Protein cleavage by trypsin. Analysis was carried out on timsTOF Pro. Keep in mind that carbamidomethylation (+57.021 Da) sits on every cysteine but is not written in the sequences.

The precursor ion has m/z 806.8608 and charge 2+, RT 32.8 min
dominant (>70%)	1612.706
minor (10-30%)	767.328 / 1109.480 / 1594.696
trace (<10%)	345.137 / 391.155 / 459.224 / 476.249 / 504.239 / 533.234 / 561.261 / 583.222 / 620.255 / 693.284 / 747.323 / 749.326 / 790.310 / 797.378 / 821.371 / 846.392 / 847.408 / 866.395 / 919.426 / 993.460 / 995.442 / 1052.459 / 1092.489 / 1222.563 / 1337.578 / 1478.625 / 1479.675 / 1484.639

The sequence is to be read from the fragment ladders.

The precursor ion (m/z 806.8608, charge 2+) has a neutral mass of 1611.707 Da.

In the y series, reading runs from the C-terminus and begins at water plus a proton (19.018):
y ion 533.234: +514.216 = a gap, not read here
y ion 620.255: +87.021 = S
y ion 767.328: +147.073 = F
y ion 866.395: +99.067 = V
y ion 995.442: +129.047 = E
y ion 1052.459: +57.017 = G
y ion 1109.480: +57.021 = G
y ion 1222.563: +113.083 = L/I
y ion 1337.578: +115.015 = D
y ion 1484.639: +147.061 = F
What is left from the last y ion to MH+: 128.08 = a gap consistent with K, or Q, or A + G

Series: b; read from: N-terminus; start: a proton (1.007):
b ion 391.155: +390.148 = a gap, not read here
b ion 504.239: +113.084 = L/I
b ion 561.261: +57.022 = G
b ion 747.323: +186.062 = a gap consistent with W, or A + D, or E + G
b ion 846.392: +99.069 = V
b ion 993.460: +147.068 = F

Sequence with mass gaps: [gap 128.08]FDLGGEVFS[gap 514.216]. Each L may be isoleucine.

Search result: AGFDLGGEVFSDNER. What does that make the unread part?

The gap of 128.08 is AG, calculated 128.059.
The gap of 514.216 is DNER, calculated 514.214.
Peptide mass: 1611.717 Da (calculated).

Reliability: secure, 99%
Explained peaks:
precursor	1612.706
y10	1109.480
y6	767.328
y7	866.395
y9	1052.459
b5	504.239
y11	1222.563
y5	620.255
b8	747.323
b4	391.155
y12	1337.578
y8	995.442
b9	846.392
y6-H2O	749.326
a5	476.249
b10	993.460
b6	561.261
y4	533.234
y13	1484.639